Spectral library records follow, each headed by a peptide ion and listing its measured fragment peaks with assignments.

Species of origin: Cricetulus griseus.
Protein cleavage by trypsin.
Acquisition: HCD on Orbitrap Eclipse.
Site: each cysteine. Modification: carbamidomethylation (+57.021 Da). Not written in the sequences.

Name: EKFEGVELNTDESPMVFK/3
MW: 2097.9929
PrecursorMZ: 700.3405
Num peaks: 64
175.119 17
181.626 17
201.123 16 int(VE-CO)
203.121 15
215.139 20 int(EL-CO)
216.098 17 int(NT)
217.082 16 int(TD)
228.134 29 int(LN)
229.119 16 int(VE)
240.134 47 b2-H2O
242.150 14
243.134 14 int(EL)
244.166 14
250.119 25
258.145 14 b2
286.140 15 int(EGV)
294.182 69 y2
311.175 21 y5 2+
359.175 42
393.250 19 y3
405.214 26 b3
418.231 15
433.209 20 int(FEGV)
472.254 16
516.246 24 b4-H2O
534.258 17 b4
546.299 14
575.268 23 y10-H2O 2+
575.765 25 y10-H2O 2+ 13C
576.837 17
613.367 16
621.344 97 y5
672.336 52 b6-H2O
683.329 15
684.365 13
688.326 17
690.348 30 b6
694.670 13 precursor-NH3 3+
708.376 83 y6
741.353 17
776.414 15
791.404 18
801.380 42 b7-H2O
819.393 70 b7
830.463 49
837.418 84 y7
847.469 35
848.943 15
860.916 17
911.440 49
914.463 22 b8-H2O
932.473 32 b8
943.546 51
952.445 100 y8
1009.461 19
1029.592 16
1042.616 27
1046.517 21 b9
1053.493 71 y9
1091.584 15
1149.526 23 y10-H2O
1150.517 30 y10-NH3
1167.535 38 y10
1263.596 13 y11-NH3
Conf.: very strong

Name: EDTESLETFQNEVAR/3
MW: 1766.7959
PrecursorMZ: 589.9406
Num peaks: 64
147.113 15
166.086 23
173.128 20 int(SL-CO)
175.119 31 y1
199.071 10
201.123 23 int(SL)
213.087 11 int(TE-H2O)
215.139 9
217.137 9
221.128 19 int(TF-CO)
227.066 9 b2-H2O
229.118 12 int(EV)
231.098 13 int(TE)
235.108 13
245.077 9 b2
246.156 26 y2
247.111 11
249.123 10 int(TF)
258.145 11
263.103 21
276.134 13 int(FQ)
300.119 9
316.150 10
328.114 16 b3-H2O
345.225 34 y3
349.683 11 y6-H2O 2+
404.226 15
439.147 20
457.157 10 b4-H2O
474.268 29 y4
517.310 14
526.179 16
544.190 12 b5-H2O
552.276 32
560.261 19
584.286 9
588.311 100 y5
630.395 15
639.263 11
653.326 15
657.273 12 b6-H2O
675.284 9 b6
697.316 30
698.361 12 y6-H2O
699.344 33 y6-NH3
716.370 88 y6
752.468 45
758.454 10
766.409 10
779.383 16
786.317 9 b7-H2O
810.401 24
828.408 12
845.485 13
863.439 35 y7
887.365 14 b8-H2O
916.521 16
920.451 14
921.518 11
929.473 10
964.486 26 y8
980.508 18
1067.540 18
1119.517 15
Conf.: very strong

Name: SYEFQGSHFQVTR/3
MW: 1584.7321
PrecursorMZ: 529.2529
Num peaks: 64
136.076 17 Imm-Y
147.113 8
175.119 11 y1
178.087 5
199.181 41
201.124 29 int(VT)
223.108 100 a2
227.176 33
229.119 18
231.113 5
249.124 6
251.103 19 b2
259.108 4
261.157 3
276.135 5 int(FQ)
276.167 4 y2
298.213 8
310.177 8
343.133 4
360.200 8
375.236 5 y3
380.146 5 b3
381.251 5
387.167 4
394.215 7 y6 2+
399.261 4
407.234 5
414.171 5
453.184 8
461.248 18
463.775 4
466.242 15 y8 2+
480.319 7
502.230 3
503.295 9 y4
520.318 8
521.266 14 y9-H2O 2+
521.760 30 y9-NH3 2+
541.300 7
553.300 6
560.317 40
578.278 4
586.290 8
603.806 37 y10 2+
650.364 17 y5
650.811 5
659.321 31 y11-H2O 2+
659.385 24
668.327 44 y11 2+
700.368 6
715.363 4
760.433 33
787.423 9 y6
811.399 32
813.460 7
829.411 16
831.470 83
872.450 5
874.455 6 y7
931.476 25 y8
944.554 6
958.453 22
960.489 5
1059.533 6 y9
Conf.: very strong

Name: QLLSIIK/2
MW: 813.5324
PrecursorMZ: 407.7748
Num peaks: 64
87.100 3
101.071 4 a1
110.072 4
120.081 7
129.066 3
129.103 21 y1-H2O
130.086 20 y1-NH3
136.076 51
141.066 3
143.118 16
147.113 41 y1
157.134 4
159.113 33
171.113 5
173.129 6
175.119 7
181.630 2
183.113 3
187.108 9
196.145 10
197.129 29
199.181 5
201.124 11
214.155 13 a2
215.140 2
224.140 9 b2-H2O
225.124 4 b2-NH3
227.176 3
228.135 3
233.165 3
242.150 4 b2
242.187 4 y2-H2O
249.160 100
260.197 29 y2
272.125 2
277.155 21
286.140 3
287.203 3 y5 2+
294.182 2
295.166 23
296.197 9 int(LLS-H2O)
314.208 8 int(LLS)
337.224 5 b3-H2O
338.208 4 b3-NH3
341.219 2
357.214 3
373.282 10 y3
385.209 3
398.769 41 precursor-H2O 2+
401.288 3
424.256 13 b4-H2O
425.241 3 b4-NH3
427.292 2 int(LLSI)
460.314 40 y4
509.345 4
515.331 16
519.330 16
537.341 13 b5-H2O
545.331 7
573.398 29 y5
628.415 34
644.399 10
650.423 4 b6-H2O
686.482 4 y6
Conf.: very strong